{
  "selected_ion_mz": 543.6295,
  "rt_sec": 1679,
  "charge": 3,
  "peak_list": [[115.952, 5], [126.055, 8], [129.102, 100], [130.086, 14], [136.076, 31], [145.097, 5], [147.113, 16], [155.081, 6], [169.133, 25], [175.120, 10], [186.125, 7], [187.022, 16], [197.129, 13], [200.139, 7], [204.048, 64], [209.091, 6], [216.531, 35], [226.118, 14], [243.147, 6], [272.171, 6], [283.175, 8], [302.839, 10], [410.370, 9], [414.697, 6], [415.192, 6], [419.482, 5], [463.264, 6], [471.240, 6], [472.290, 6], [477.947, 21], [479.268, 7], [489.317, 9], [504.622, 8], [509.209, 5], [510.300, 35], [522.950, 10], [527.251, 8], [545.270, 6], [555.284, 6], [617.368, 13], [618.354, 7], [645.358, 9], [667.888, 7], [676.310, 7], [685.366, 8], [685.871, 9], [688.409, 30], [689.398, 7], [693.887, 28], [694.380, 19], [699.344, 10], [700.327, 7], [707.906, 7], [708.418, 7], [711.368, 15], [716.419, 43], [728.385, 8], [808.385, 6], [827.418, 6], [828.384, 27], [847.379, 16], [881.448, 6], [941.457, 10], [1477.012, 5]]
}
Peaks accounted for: y1 147.113, y4 489.317, y5 617.368, y6 688.409, b6 699.344, b7 828.384, b7++ 414.697, b8 941.457, b8++ 471.240, y1-H2O 129.102, y1-NH3 130.086, y4-NH3 472.290
First choice: LDRANEEIAQVRSK
Assignment confidence: 0.90
Runners-up: none
Modified residues: none
Monoisotopic mass: 1627.8642 Da
Precursor error: +1.5 ppm
Matched intensity: 28%
Bond coverage: 6 of 13
From protein: Transforming acidic coiled-coil-containing protein 1 (Tacc1, Q6Y685)
Species: Mus musculus

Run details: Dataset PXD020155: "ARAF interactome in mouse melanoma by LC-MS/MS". Sample organism: Mus musculus. The proteins underwent trypsin digestion. The instrument was Q Exactive HF-X, and the fragmentation method was HCD.